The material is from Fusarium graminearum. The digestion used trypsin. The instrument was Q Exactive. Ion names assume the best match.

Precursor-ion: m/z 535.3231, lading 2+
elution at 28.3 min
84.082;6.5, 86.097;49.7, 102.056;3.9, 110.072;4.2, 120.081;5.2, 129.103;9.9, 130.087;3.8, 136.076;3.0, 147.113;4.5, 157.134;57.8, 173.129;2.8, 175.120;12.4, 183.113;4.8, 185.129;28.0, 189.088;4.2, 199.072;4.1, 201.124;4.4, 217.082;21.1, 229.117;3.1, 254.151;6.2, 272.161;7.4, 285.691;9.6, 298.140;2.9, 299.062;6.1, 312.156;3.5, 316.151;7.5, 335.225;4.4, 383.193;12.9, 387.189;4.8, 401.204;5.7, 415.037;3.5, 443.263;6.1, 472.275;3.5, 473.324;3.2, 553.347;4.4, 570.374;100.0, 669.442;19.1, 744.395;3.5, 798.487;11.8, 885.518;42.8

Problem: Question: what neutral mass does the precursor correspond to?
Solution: 1068.632 Da = 2 × (m/z − 1.00728).

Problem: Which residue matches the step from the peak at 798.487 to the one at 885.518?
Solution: Taking the difference yields 87.031, in agreement with serine (S), residue mass 87.032.

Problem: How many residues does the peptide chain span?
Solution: 10 residues in total.

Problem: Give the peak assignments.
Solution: y1 (175.120); y4 (473.324); y5 (570.374); y5(2+) (285.691); y6 (669.442); y6(2+) (335.225); y7 (798.487); y8 (885.518); y8(2+) (443.263); b2 (185.129); b3 (272.161); b4 (401.204); y5-NH3 (553.347); b3-H2O (254.151); b4-H2O (383.193); a2 (157.134); internal LS-CO (173.129); internal LS-H2O (183.113); internal SE-CO (189.088); internal SE-H2O (199.072); internal LS (201.124); internal SE (217.082); internal EV (229.117); internal SEV-H2O (298.140); internal SEV (316.151); Imm-K-NH3 (84.082); Imm-L/I (86.097); Imm-E (102.056)

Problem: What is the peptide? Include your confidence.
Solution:
#1 ALSEVPGLKR (prob. 99%)